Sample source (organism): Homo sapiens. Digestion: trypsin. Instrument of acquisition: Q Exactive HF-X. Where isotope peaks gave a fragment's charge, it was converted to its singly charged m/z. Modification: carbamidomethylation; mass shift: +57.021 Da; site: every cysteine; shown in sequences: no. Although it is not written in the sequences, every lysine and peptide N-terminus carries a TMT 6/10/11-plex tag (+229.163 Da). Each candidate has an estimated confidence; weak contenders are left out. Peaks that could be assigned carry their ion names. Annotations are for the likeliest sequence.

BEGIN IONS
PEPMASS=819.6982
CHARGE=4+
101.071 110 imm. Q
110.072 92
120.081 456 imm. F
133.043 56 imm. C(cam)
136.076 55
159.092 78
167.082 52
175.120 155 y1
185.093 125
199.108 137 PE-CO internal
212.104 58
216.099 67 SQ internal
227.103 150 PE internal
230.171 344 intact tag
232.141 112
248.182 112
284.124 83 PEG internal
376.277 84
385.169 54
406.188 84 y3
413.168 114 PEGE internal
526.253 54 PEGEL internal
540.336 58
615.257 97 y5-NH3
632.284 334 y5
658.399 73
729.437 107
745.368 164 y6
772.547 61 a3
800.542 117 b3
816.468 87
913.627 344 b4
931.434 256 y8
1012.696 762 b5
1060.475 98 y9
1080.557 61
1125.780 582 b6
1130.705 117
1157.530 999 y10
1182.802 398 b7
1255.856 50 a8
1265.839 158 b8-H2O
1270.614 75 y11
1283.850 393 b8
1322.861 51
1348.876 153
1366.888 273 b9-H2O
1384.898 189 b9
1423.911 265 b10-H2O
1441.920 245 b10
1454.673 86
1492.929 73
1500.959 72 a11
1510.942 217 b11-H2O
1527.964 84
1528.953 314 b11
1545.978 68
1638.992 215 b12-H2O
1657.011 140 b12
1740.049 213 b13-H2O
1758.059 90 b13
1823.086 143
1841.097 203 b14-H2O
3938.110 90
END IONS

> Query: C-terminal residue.
Arginine, i.e. R.

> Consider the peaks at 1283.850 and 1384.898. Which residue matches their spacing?
The gap is 101.048, which matches threonine (T), residue mass 101.048.

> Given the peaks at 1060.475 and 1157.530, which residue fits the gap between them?
The observed gap, 97.055, agrees with the residue mass of proline (P), 97.053.

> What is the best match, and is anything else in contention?
KNVLVIGTTGSQTTFLPEGELPECAR (confidence 99%)

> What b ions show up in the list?
b3, b4, b5, b6, b7, b8, b9, b10, b11, b12 and b13.

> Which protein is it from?
Protein DDI1 homolog 2 (DDI2, Q5TDH0), residues 338 to 363.

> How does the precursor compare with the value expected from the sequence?
Theory gives m/z 819.6982; the error is then 0.0 ppm.

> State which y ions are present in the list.
y1, y3, y5, y6, y8, y9, y10 and y11.